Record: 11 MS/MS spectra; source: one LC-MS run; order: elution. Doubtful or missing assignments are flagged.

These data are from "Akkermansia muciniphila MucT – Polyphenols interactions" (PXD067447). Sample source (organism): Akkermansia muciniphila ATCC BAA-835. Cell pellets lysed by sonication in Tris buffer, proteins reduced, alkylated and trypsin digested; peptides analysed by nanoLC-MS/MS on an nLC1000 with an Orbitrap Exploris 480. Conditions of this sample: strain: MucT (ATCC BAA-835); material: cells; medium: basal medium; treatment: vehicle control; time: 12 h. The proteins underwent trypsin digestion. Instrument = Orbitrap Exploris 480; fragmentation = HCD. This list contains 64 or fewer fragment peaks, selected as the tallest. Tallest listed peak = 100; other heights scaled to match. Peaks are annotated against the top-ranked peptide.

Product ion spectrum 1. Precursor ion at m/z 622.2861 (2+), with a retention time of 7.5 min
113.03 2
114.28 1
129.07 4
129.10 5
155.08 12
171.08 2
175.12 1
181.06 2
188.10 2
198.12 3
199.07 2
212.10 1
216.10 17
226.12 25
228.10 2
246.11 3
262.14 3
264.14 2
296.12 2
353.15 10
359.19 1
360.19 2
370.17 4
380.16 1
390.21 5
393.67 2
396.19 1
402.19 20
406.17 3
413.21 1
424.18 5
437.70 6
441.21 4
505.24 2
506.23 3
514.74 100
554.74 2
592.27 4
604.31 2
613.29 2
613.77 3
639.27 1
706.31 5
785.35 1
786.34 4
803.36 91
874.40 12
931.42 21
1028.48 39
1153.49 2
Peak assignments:
175.12,y1 +R
390.21,y3 +NT
505.24,y4 +D
592.27,y5 +S
706.31,y6 +N
803.36,y7 +P
402.19,y7++
874.40,y8 +A
437.70,y8++
931.42,y9 +G
1028.48,y10 +P
514.74,y10++
216.10,b2 +TN
370.17,b4 +PG
441.21,b5 +A
785.35,y7-H2O
786.34,y7-NH3
393.67,y7-NH3++
506.23,y10-NH3++
199.07,b2-NH3
296.12,b3-NH3
353.15,b4-NH3
424.18,b5-NH3
188.10,a2
413.21,a5
613.29,precursor-H2O++
613.77,precursor-NH3++
129.07,internal GA
155.08,internal PG
212.10,internal NP
226.12,internal PGA
First choice: TNPGAPNSDNTR
How sure: high
Close rivals: none
Elemental formula: C48H78N18O21 | Precursor mass error: -1.0 ppm | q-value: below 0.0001 | Source protein: Argininosuccinate lyase (argH, B2UQD9) | Protein positions: 435-446 | Neutral mass: 1242.558 Da | Residues whose order the peaks leave open: T1-N2, N10-T11

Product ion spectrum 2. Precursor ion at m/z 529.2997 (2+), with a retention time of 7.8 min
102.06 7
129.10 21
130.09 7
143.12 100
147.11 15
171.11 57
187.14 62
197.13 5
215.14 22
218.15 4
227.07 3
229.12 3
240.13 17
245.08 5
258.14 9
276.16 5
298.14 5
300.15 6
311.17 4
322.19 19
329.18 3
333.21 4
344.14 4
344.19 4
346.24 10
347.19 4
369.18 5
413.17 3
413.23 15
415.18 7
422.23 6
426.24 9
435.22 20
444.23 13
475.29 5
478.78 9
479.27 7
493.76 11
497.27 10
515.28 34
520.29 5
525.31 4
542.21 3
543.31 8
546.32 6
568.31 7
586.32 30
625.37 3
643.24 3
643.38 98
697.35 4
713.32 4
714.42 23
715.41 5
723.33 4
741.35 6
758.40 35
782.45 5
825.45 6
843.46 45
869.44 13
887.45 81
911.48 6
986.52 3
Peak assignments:
147.11,y1 +K
276.16,y2 +E
347.19,y3 +A
515.28,y5 +PA
258.14,y5++
586.32,y6 +A
714.42,y7 +K
843.46,y8 +E
422.23,y8++
478.78,y9++ +L
215.14,b2 +TL
344.19,b3 +E
543.31,b5 +KA
782.45,b8 +PAA
911.48,b9 +E
129.10,y1-H2O
130.09,y1-NH3
329.18,y3-H2O
497.27,y5-H2O
568.31,y6-H2O
825.45,y8-H2O
413.23,y8-H2O++
197.13,b2-H2O
525.31,b5-H2O
187.14,a2
520.29,precursor-H2O++
240.13,internal APA
311.17,internal APAA
369.18,internal PAAE
426.24,internal EKAP
102.06,E immonium
First choice: TLEKAPAAEK
How sure: high
Close rivals: none
Elemental formula: C46H80N12O16 | Precursor mass error: +3.1 ppm | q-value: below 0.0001 | Source protein: Uncharacterized protein (Amuc_0364, B2UMZ7) | Protein positions: 312-321 | Neutral mass: 1056.585 Da | Residues whose order the peaks leave open: P6-A7
Further peaks fit a co-eluting peptide: AVEDPAEKAK/2 at m/z 529.28, with b2 171.11, y2 218.15, b3 300.15, y3 346.24, b4 415.18, y4 475.29, y5 546.32, y6 643.38, y7 758.40, y8 887.45, y9 986.52

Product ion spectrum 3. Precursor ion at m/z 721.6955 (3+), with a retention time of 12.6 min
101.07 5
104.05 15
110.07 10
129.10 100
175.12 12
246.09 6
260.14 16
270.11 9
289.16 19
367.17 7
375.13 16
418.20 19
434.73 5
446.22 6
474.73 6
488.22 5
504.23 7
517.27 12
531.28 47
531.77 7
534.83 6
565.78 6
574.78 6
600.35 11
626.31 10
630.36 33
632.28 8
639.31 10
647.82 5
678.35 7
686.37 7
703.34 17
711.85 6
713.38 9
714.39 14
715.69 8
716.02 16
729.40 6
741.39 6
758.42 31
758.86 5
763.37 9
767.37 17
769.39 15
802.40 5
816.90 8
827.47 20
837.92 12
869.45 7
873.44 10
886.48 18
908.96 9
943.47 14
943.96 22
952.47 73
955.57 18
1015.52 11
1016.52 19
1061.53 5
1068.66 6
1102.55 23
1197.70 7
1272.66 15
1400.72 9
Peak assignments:
175.12,y1 +R
289.16,y2 +N
531.28,y4 +LE
630.36,y5 +V
758.42,y6 +Q
886.48,y7 +Q
1015.52,y8 +E
1102.55,y9 +S
1272.66,y11 +GL
1400.72,y12 +Q
769.39,y13++ +H
837.92,y14++ +H
908.96,y16++ +AA
952.47,y17++ +S
1016.52,y18++ +K
260.14,b2 +MK
626.31,b6
763.37,b7 +H
446.22,b8++ +Q
474.73,b9++ +G
1061.53,b10 +L
574.78,b11++ +S
639.31,b12++ +E
703.34,b13++ +Q
767.37,b14++ +Q
816.90,b15++ +V
873.44,b16++ +L
741.39,y6-NH3
869.45,y7-NH3
434.73,y7-H2O++
943.47,y17-H2O++
943.96,y17-NH3++
565.78,b11-H2O++
758.86,b14-NH3++
715.69,precursor-H2O+++
716.02,precursor-NH3+++
367.17,internal SAAH
101.07,Q immonium
104.05,M immonium
110.07,H immonium
First choice: MKSAAHHQGLSEQQVLENR
How sure: high
Close rivals: none
Elemental formula: C89H147N31O30S | Precursor mass error: -0.2 ppm | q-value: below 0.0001 | Source protein: P-type Ca(2+) transporter (Amuc_0218, B2UMB2) | Protein positions: 1-19 | Neutral mass: 2162.065 Da | Residues whose order the peaks leave open: none

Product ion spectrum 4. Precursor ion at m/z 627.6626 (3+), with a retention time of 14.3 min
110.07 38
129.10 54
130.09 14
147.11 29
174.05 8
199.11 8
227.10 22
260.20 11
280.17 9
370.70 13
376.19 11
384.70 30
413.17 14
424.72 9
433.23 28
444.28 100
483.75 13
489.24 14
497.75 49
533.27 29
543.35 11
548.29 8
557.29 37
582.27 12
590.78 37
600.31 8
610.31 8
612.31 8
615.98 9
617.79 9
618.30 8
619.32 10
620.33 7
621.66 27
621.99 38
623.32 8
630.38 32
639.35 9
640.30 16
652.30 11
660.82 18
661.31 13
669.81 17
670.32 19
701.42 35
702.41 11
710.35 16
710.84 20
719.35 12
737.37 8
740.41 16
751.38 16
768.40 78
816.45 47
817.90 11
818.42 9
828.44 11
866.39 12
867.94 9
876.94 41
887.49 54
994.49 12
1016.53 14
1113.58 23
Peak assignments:
147.11,y1 +K
260.20,y2 +I
444.28,y4 +PS
543.35,y5 +V
630.38,y6 +S
701.42,y7 +A
816.45,y8 +D
887.49,y9 +A
1016.53,y10 +E
1113.58,y11 +P
557.29,y11++
876.94,y16++
639.35,b5
768.40,b6 +E
384.70,b6++
433.23,b7++ +P
994.49,b8 +E
497.75,b8++
533.27,b9++ +A
590.78,b10++ +D
669.81,b12++ +AS
719.35,b13++ +V
867.94,b16++ +PSI
129.10,y1-H2O
130.09,y1-NH3
548.29,y11-H2O++
751.38,b6-NH3
376.19,b6-NH3++
424.72,b7-NH3++
489.24,b8-NH3++
582.27,b10-NH3++
617.79,b11-NH3++
660.82,b12-H2O++
661.31,b12-NH3++
710.35,b13-H2O++
710.84,b13-NH3++
740.41,a6
621.66,precursor-H2O+++
621.99,precursor-NH3+++
199.11,internal EP-CO
227.10,internal EP
413.17,internal PEAD
640.30,internal PREQE
First choice: KPREQEPEADASVPSIK
How sure: high
Close rivals: none
Elemental formula: C80H133N23O29 | Precursor mass error: +1.1 ppm | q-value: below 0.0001 | Source protein: Transcription termination factor Rho (rho, B2UQ10) | Protein positions: 191-207 | Neutral mass: 1879.966 Da | Residues whose order the peaks leave open: P2-Q5, P14-S15

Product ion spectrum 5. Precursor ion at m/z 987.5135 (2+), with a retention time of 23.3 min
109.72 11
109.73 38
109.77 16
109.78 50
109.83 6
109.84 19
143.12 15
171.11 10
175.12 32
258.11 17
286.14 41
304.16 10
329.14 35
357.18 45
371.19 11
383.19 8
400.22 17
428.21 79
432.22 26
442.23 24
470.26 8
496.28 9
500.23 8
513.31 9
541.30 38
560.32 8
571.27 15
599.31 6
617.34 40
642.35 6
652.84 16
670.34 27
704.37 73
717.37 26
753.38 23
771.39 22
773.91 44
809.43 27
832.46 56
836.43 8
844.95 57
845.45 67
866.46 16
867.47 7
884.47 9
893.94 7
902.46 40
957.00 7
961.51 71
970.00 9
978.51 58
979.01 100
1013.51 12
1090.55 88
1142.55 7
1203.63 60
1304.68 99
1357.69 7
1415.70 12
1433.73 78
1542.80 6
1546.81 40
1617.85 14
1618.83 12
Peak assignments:
175.12,y1 +R
304.16,y2 +E
432.22,y3 +Q
560.32,y4 +K
617.34,y5 +G
704.37,y6 +S
832.46,y7 +K
961.51,y8 +E
1090.55,y9 +E
1203.63,y10 +L
1304.68,y11 +T
652.84,y11++
1433.73,y12 +E
717.37,y12++
1546.81,y13 +L
773.91,y13++
1617.85,y14 +A
809.43,y14++
844.95,y15++ +A
902.46,y16++ +D
171.11,b2 +AV
286.14,b3 +D
357.18,b4 +A
428.21,b5 +A
541.30,b6 +L
670.34,b7 +E
771.39,b8 +T
884.47,b9 +L
1013.51,b10 +E
1142.55,b11 +E
1357.69,b13 +KS
1542.80,b15 +GK
1415.70,y12-H2O
836.43,y15-NH3++
893.94,y16-NH3++
753.38,b8-H2O
866.46,b9-H2O
143.12,a2
400.22,a5
513.31,a6
978.51,precursor-H2O++
979.01,precursor-NH3++
258.11,internal QE
371.19,internal DAAL
845.45,y15++ M+1
First choice: AVDAALETLEEKSGKQER
How sure: high
Close rivals: none
Elemental formula: C82H140N24O32 | Precursor mass error: +3.0 ppm | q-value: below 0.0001 | Source protein: Chromosome partition protein Smc (Amuc_0706, B2UQ08) | Protein positions: 210-227 | Neutral mass: 1973.012 Da | Residues whose order the peaks leave open: A1-V2

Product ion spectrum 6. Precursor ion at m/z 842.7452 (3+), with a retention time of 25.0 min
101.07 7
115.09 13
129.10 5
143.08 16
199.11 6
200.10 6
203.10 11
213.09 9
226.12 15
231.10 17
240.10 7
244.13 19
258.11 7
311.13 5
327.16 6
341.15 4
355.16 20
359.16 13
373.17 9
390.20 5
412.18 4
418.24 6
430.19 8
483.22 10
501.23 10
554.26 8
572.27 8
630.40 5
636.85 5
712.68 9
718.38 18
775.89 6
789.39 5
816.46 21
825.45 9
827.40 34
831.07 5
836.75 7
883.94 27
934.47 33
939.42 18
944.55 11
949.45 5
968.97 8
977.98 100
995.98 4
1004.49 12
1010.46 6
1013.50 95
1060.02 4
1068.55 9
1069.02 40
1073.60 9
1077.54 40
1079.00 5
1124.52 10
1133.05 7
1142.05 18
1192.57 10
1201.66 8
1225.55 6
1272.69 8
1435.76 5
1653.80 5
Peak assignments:
418.24,y3 +RDK
630.40,y5 +VI
816.46,y7 +GE
944.55,y8 +K
1073.60,y9 +E
1201.66,y10 +Q
1272.69,y11 +A
636.85,y11++
1435.76,y12 +Y
718.38,y12++
775.89,y13++ +D
1653.80,y14 +C
827.40,y14++
883.94,y15++ +I
934.47,y16++ +T
977.98,y17++ +S
1013.50,y18++ +A
1077.54,y19++ +Q
1142.05,y20++ +E
1192.57,y21++ +T
143.08,b2 +AA
244.13,b3 +T
373.17,b4 +E
501.23,b5 +Q
572.27,b6 +A
1133.05,b21++
129.10,y1-H2O
968.97,y17-H2O++
1004.49,y18-H2O++
1069.02,y19-NH3++
226.12,b3-H2O
355.16,b4-H2O
483.22,b5-H2O
554.26,b6-H2O
115.09,a2
836.75,precursor-H2O+++
200.10,internal QA
203.10,internal TE-CO
213.09,internal TE-H2O
231.10,internal TE
240.10,internal EQ-H2O
258.11,internal EQ
341.15,internal TEQ-H2O
359.16,internal TEQ
430.19,internal ATEQ
101.07,Q immonium
First choice: AATEQASTICDYAQEKGEVIRDK
How sure: high
Close rivals: none
Elemental formula: C105H172N30O40S | Precursor mass error: +2.8 ppm | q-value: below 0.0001 | Source protein: DUF883 domain-containing protein (Amuc_0162, B2ULW2) | Protein positions: 49-71 | Neutral mass: 2525.214 Da | Residues whose order the peaks leave open: G17-E18, V19-I20, D22-K23

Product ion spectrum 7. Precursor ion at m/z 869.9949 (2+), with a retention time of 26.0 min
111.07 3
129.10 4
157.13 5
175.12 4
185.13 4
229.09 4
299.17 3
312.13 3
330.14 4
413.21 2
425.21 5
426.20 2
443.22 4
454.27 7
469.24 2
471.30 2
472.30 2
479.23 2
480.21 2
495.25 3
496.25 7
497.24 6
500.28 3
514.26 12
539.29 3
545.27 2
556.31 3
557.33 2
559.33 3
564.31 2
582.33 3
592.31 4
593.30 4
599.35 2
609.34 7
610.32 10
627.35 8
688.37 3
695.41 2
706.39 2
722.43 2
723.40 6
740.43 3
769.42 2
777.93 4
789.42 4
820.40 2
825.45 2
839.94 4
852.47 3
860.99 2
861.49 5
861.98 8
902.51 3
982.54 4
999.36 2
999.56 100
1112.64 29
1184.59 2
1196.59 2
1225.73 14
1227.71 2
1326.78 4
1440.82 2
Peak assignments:
175.12,y1 +R
559.33,y4 +QQK
688.37,y5 +E
789.42,y6 +T
902.51,y7 +L
999.56,y8 +P
500.28,y8++
1112.64,y9 +L
1225.73,y10 +L
1326.78,y11 +T
1440.82,y12 +N
777.93,y13++ +N
185.13,b2 +AI
299.17,b3 +N
413.21,b4 +N
514.26,b5 +T
627.35,b6 +L
740.43,b7 +L
982.54,y8-NH3
769.42,y13-NH3++
496.25,b5-H2O
497.24,b5-NH3
609.34,b6-H2O
610.32,b6-NH3
723.40,b7-NH3
157.13,a2
599.35,a6
860.99,precursor-H2O++
861.49,precursor-NH3++
229.09,internal NN
312.13,internal NNT-H2O
330.14,internal NNT
443.22,internal INNT
First choice: AINNTLLPLTEQQKR
How sure: high
Close rivals: none
Elemental formula: C75H131N23O24 | Precursor mass error: +0.9 ppm | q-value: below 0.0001 | Source protein: SecDF P1 head subdomain domain-containing protein (Amuc_2142, B2UPS2) | Protein positions: 281-295 | Neutral mass: 1737.975 Da | Residues whose order the peaks leave open: A1-I2, Q12-K14

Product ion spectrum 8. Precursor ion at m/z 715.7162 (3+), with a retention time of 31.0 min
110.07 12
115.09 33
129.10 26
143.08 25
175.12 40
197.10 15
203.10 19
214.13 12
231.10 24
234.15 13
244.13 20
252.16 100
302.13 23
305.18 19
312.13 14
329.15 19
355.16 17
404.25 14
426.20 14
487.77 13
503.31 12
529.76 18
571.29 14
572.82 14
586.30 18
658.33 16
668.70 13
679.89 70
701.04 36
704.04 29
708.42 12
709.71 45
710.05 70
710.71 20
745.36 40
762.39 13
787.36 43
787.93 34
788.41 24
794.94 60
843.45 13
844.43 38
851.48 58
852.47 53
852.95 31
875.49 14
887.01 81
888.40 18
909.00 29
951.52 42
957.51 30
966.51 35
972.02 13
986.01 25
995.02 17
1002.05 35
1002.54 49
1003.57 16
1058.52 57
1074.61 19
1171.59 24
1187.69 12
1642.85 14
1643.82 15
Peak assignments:
175.12,y1 +R
503.31,y4 +RTA
252.16,y4++
762.39,y7 +SGD
487.77,y9++ +LV
572.82,y11++ +GI
679.89,y13++ +TL
787.93,y15++ +TD
909.00,y17++ +IE
966.51,y18++ +D
214.13,b2 +GR
329.15,b3 +D
571.29,b5 +IE
787.36,b7 +TD
888.40,b8 +T
1058.52,b10 +LG
529.76,b10++
1171.59,b11 +I
586.30,b11++
1642.85,b16
986.01,b19++ +RTA
658.33,y6-NH3
745.36,y7-NH3
843.45,y8-H2O
844.43,y8-NH3
957.51,y9-NH3
197.10,b2-NH3
312.13,b3-NH3
709.71,precursor-H2O+++
710.05,precursor-NH3+++
203.10,internal ET-CO
231.10,internal ET
244.13,internal VSG
First choice: GRDIETDTLGILVSGDRTAR
How sure: high
Close rivals: none
Elemental formula: C88H153N29O33 | Precursor mass error: +3.8 ppm | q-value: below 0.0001 | Source protein: Phenylalanine--tRNA ligase beta subunit (pheT, B2UP38) | Protein positions: 627-646 | Neutral mass: 2144.127 Da | Residues whose order the peaks leave open: G1-R2, I4-E5, T6-D7, L12-V13, S14-D16, R17-A19

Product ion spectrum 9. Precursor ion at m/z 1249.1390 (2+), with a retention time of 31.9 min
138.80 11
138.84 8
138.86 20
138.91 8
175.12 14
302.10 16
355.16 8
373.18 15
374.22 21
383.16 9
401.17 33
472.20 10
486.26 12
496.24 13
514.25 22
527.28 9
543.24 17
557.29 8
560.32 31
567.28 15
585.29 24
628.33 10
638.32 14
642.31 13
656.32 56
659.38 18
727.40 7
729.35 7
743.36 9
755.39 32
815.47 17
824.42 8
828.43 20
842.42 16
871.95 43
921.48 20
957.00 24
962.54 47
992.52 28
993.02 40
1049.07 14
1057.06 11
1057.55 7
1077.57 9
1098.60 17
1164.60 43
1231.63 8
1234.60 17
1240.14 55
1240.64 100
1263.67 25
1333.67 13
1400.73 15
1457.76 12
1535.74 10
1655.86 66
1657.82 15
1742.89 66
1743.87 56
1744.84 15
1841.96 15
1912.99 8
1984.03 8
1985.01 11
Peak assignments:
175.12,y1 +R
374.22,y3 +AQ
560.32,y5 +SV
659.38,y6 +V
815.47,y8 +GV
962.54,y9 +F
1077.57,y10 +D
1164.60,y11 +S
1263.67,y12 +V
1400.73,y13 +H
1457.76,y14 +G
1655.86,y16 +PT
828.43,y16++
1742.89,y17 +S
871.95,y17++
1841.96,y18 +V
921.48,y18++
1912.99,y19 +A
957.00,y19++
1984.03,y20 +A
992.52,y20++
1049.07,y21++ +I
1098.60,y22++ +V
302.10,b3 +EGD
401.17,b4 +V
514.25,b5 +I
585.29,b6 +A
656.32,b7 +A
755.39,b8 +V
842.42,b9 +S
1234.60,b13
1333.67,b14 +V
1535.74,b16 +SD
383.16,b4-H2O
496.24,b5-H2O
567.28,b6-H2O
638.32,b7-H2O
824.42,b9-H2O
486.26,a5
628.33,a7
727.40,a8
1240.14,precursor-H2O++
1240.64,precursor-NH3++
993.02,y20++ M+1
First choice: EGDVIAAVSPTGHVSDFGVVSVAQR
How sure: high
Close rivals: none
Elemental formula: C108H173N31O37 | Precursor mass error: +1.0 ppm | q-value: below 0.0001 | Source protein: PDZ/DHR/GLGF domain protein (Amuc_0175, B2ULX5) | Protein positions: 141-165 | Neutral mass: 2496.263 Da | Residues whose order the peaks leave open: E1-D3, P10-T11, G18-V19, S21-V22, A23-Q24

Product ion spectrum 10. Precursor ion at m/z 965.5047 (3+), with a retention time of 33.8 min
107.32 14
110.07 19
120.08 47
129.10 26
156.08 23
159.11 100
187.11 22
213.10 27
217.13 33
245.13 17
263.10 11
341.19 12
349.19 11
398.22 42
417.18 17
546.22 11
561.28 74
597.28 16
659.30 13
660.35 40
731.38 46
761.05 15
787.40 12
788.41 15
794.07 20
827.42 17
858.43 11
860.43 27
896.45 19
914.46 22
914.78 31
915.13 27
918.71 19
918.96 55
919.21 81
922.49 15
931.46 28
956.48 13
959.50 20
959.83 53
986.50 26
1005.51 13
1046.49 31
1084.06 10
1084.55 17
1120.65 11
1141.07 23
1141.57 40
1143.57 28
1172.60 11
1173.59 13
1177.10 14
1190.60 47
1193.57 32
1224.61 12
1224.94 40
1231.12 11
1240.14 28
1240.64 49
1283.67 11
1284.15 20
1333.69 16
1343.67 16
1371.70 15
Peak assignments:
1120.65,y10
788.41,y15++
922.49,y26+++
1172.60,b11
959.50,precursor-H2O+++
959.83,precursor-NH3+++
110.07,H immonium
120.08,F immonium
1173.59,b11 M+1
First choice: ETRVDAVLSNSFGFGGHNSSVIVKRFA
How sure: low
Close rivals: none
Neutral mass: 2893.492 Da
Further peaks fit a co-eluting peptide: SVPFGDELKAQPQGGGVTLREADGGVVFDAEAVYGKGH/4 at m/z 965.24, with y1 156.08, b2 187.11, y2 213.10, y3 341.19, y4 398.22, y5 561.28, y6 660.35, y7 731.38, y8 860.43, y9 931.46, y10 1046.49

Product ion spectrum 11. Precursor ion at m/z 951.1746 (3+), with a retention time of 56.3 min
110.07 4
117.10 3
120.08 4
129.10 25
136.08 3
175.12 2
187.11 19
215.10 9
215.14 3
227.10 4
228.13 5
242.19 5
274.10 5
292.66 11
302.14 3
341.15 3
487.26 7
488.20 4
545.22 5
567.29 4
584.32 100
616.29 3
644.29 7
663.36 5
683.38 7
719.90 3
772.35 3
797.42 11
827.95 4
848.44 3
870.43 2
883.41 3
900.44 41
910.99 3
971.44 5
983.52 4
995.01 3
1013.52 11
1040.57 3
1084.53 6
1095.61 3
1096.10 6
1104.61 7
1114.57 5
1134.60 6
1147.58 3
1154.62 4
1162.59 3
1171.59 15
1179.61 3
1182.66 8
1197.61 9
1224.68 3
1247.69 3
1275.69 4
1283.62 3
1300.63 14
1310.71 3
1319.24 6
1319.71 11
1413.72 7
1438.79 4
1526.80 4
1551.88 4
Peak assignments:
175.12,y1 +R
487.26,y5
584.32,y6 +P
292.66,y6++
683.38,y7 +V
797.42,y8 +N
900.44,y9 +C
1013.52,y10 +I
1114.57,y11 +T
1171.59,y12 +G
1300.63,y13 +E
1413.72,y14 +I
1526.80,y15 +I
827.95,y16++ +K
1104.61,y21++
1182.66,y23++ +GV
1275.69,y25++ +GE
215.10,b2 +DV
302.14,b3 +S
488.20,b5 +GE
545.22,b6 +G
644.29,b7 +V
772.35,b8 +Q
971.44,b10 +QA
1084.53,b11 +L
1197.61,b12 +L
663.36,b13++ +K
1438.79,b14 +I
719.90,b14++
1551.88,b15 +I
1134.60,b22++
567.29,y6-NH3
883.41,y9-NH3
1283.62,y13-NH3
1095.61,y21-H2O++
1096.10,y21-NH3++
341.15,b4-H2O
1179.61,b12-H2O
910.99,b18-H2O++
187.11,a2
616.29,a7
215.14,internal TI
228.13,internal VQ
242.19,internal LK
274.10,internal SGE
First choice: DVSGEGVQQALLKIIEGTICNVPPTGGR
How sure: high
Close rivals: none
Elemental formula: C122H207N35O41S | Precursor mass error: +3.9 ppm | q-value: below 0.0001 | Source protein: ATP-dependent Clp protease ATP-binding subunit ClpX (clpX, B2UQZ1) | Protein positions: 242-269 | Neutral mass: 2850.502 Da | Residues whose order the peaks leave open: D1-V2, G4-E5, Q9-A10, P24-G27